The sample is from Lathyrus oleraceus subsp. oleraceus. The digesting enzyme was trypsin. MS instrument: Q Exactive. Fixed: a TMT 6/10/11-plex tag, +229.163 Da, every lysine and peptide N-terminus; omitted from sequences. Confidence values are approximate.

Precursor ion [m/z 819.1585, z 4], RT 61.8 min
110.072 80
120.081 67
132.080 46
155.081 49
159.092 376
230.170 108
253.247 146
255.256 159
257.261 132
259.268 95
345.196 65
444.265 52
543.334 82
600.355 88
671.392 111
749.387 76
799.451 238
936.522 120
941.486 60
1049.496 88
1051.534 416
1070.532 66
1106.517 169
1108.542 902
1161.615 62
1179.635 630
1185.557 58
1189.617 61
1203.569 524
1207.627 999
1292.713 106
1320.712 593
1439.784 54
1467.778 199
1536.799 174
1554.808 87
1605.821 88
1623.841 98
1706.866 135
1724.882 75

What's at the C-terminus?
Aspartate, written D.

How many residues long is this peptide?
It contains 28 residues.

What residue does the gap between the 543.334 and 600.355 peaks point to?
Gap 57.021: glycine (G), residue mass 57.021.

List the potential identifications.
DVVGAQHDGVIFSSTWAAPGGGGEKEED (confidence 0.99)

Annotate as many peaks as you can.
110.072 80 Imm-H
120.081 67 Imm-F
132.080 46 unknown
155.081 49 internal PG
159.092 376 Imm-W
230.170 108 tag ion
253.247 146 unknown
255.256 159 unknown
257.261 132 unknown
259.268 95 unknown
345.196 65 b1
444.265 52 b2
543.334 82 b3
600.355 88 b4
671.392 111 b5
749.387 76 y4
799.451 238 b6
936.522 120 unknown
941.486 60 unknown
1049.496 88 y8
1051.534 416 b8
1070.532 66 unknown
1106.517 169 y9
1108.542 902 unknown
1161.615 62 unknown
1179.635 630 a10
1185.557 58 y10-H2O
1189.617 61 b10-H2O
1203.569 524 y10
1207.627 999 b10
1292.713 106 a11
1320.712 593 b11
1439.784 54 a12
1467.778 199 b12
1536.799 174 b13-H2O
1554.808 87 b13
1605.821 88 unknown
1623.841 98 b14-H2O
1706.866 135 unknown
1724.882 75 b15-H2O

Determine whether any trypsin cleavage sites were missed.
Yes, 1: after K25.